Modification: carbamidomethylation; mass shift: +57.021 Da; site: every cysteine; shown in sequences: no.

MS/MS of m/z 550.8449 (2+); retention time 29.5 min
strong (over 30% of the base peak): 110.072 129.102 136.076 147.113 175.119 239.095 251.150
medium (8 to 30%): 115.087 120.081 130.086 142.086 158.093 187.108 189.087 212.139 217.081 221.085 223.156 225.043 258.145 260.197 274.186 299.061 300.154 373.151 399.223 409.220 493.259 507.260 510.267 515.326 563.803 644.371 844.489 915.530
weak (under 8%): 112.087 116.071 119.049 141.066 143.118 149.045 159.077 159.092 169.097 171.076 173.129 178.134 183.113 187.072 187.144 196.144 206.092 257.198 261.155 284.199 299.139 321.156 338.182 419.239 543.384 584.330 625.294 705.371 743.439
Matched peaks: y1 +K = 147.113, y2 +I = 260.197, y5 +ALV = 543.384, y7 +WD = 844.489, b2 +KK = 257.198, y1-18 = 129.102, y1-17 = 130.086, Imm-W = 159.092
Candidates:
1. KKWDALVIK (prob. 0.90)
Modifications: none
Elemental formula: C53H89N13O12
Precursor mass error: -0.1 ppm
Share of listed intensity explained: 22%
From protein: StAR-related lipid transfer protein 7, mitochondrial (STARD7, Q9NQZ5)

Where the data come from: Sample from Homo sapiens. Sample details: strain: HEK293T; material: cells; genotype: control shRNA; extract: anti-FLAG immunoprecipitation. The digesting enzyme was trypsin. Precursors were fragmented using HCD; instrument: Q Exactive.